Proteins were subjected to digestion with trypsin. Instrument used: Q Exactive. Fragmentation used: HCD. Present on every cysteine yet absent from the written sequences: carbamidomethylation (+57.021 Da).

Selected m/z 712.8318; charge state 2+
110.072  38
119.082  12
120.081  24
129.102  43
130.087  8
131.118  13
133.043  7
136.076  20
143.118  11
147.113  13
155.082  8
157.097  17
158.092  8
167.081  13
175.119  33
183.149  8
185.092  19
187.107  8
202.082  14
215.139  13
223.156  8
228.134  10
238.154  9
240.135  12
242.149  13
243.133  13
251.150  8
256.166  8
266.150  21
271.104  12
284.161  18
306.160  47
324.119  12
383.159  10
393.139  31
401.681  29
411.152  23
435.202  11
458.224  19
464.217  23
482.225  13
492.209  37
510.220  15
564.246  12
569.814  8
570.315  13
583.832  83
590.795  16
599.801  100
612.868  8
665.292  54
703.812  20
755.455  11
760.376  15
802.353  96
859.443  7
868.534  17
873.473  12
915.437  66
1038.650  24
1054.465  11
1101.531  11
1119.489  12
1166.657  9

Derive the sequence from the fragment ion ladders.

The uncharged mass of the precursor at m/z 712.8318 (2+) is 1423.649 Da.

y series, reading in from the C-terminus, initial value water plus a proton (19.018):
y1 175.119: +156.101 = R
y2 306.160: +131.041 = M
y3 435.202: +129.042 = E
y4 564.246: +129.044 = E
y5 665.292: +101.046 = T
y6 802.353: +137.061 = H
y7 915.437: +113.084 = L/I
y(n) 1101.531: +186.094 = a mass that would fit W, or S + V
From: last y ion; to: whole peptide (MH+); difference: 323.13 = a mass that would fit H + W

From the N-terminus, the b series, with one proton (1.007) as its origin:
b(n) 324.119: +323.112 = a mass that would fit C(+57.02) + Y
b(n) 411.152: +87.033 = S
b(n) 510.220: +99.068 = V
b(n) 1119.489: +609.269 = a gap, not read here
From: last b ion; to: whole peptide (MH+ - H2O); difference: 287.16 = a mass that would fit M + R

Result: {323.112}SVLHTEEMR, incomplete where a mass is shown. Leu and Ile weigh the same, so both are written L.

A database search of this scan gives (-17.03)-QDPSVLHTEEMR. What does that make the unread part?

(-17.03)-QDP weighs 323.112, for the gap of 323.112.
Whole peptide: calculated 1423.640 Da, measured 1423.649.

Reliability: 99%
Peak annotations: 110.07 H immonium, 157.10 int. PS-CO, 158.09 y1-NH3, 167.08 int. PS-H2O, 175.12 y1, 185.09 int. PS, 187.11 int. SV, 223.16 int. LH-CO, 251.15 int. LH, 266.15 int. PSV-H2O, 284.16 int. PSV, 306.16 y2, 324.12 b3, 383.16 a4, 393.14 b4-H2O, 401.68 y6²⁺, 411.15 b4, 435.20 y3, 458.22 y7²⁺, 482.23 a5, 492.21 b5-H2O, 510.22 b5, 564.25 y4, 590.80 y10-H2O²⁺, 599.80 y10²⁺, 665.29 y5, 802.35 y6, 915.44 y7, 1101.53 y9, 1119.49 b10